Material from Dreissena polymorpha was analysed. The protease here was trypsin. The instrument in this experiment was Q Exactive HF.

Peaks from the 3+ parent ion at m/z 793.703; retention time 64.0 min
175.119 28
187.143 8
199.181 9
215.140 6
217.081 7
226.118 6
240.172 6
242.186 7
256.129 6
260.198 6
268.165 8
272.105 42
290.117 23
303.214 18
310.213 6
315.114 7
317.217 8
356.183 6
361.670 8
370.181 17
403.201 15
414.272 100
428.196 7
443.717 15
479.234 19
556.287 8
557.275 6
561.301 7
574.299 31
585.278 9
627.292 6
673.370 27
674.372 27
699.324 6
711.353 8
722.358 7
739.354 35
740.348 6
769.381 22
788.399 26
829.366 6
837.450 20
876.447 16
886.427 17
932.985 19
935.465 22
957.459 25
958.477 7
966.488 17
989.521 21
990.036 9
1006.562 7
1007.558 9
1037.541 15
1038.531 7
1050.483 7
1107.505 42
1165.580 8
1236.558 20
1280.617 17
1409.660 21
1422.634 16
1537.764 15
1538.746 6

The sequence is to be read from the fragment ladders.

A precursor at m/z 793.703 with charge 3+ means a neutral mass of 2378.087 Da.

Reading the y ions from the C-terminus, with water plus a proton (19.018) as the start:
y2 260.198: +241.180 = a gap (could be K + L/I, in either order)
y3 317.217: +57.019 = G
y4 414.272: +97.055 = P
y5 574.299: +160.027 = C(+57.02)
y6 673.370: +99.071 = V
y7 788.399: +115.029 = D
y8 935.465: +147.066 = F
y9 1050.483: +115.018 = D
y10 1107.505: +57.022 = G
y11 1236.558: +129.053 = E
y12 1422.634: +186.076 = W
Spacing between the final y ion and MH+: 956.46 = an open gap

The b ions, taken from the N-terminus, build up from a proton (1.007):
b 739.354: +738.347 = an open gap
b 886.427: +147.073 = F
b 957.459: +71.032 = A

These singly charged ions give only part of the sequence: [gap 738.347]FAWEGDFDVC[Carbamidomethyl]PG[gap 241.180].

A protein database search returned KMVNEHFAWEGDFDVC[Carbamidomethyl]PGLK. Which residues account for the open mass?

KMVNEH weighs 738.348, for the gap of 738.347.
LK weighs 241.179, for the gap of 241.180.
Total: 2378.082 Da calculated, 2378.087 Da from the precursor.

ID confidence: almost certain, 99%
Peak annotations: y2 (260.198); y3 (317.217); y4 (414.272); y5 (574.299); y6 (673.370); y7 (788.399); y8 (935.465); y9 (1050.483); y10 (1107.505); y11 (1236.558); y12 (1422.634); b6 (739.354); b6++ (370.181); b7 (886.427); b7++ (443.717); b8 (957.459); b8++ (479.234); y2-H2O (242.186); y5-NH3 (557.275); b5-NH3 (585.278); b6-NH3++ (361.670); internal-PGL (268.165); internal-C[Carbamidomethyl]PG (315.114); internal-C[Carbamidomethyl]PGL (428.196)
Apparently also in the isolation window: GTMIILTIKEDQAEYLEEKR [z=3] - y1 (175.119); b3 (290.117); y2 (303.214); b4 (403.201); y4 (561.301); y6 (837.450); y7 (966.488); y9 (1165.580); y10 (1280.617); y11 (1409.660)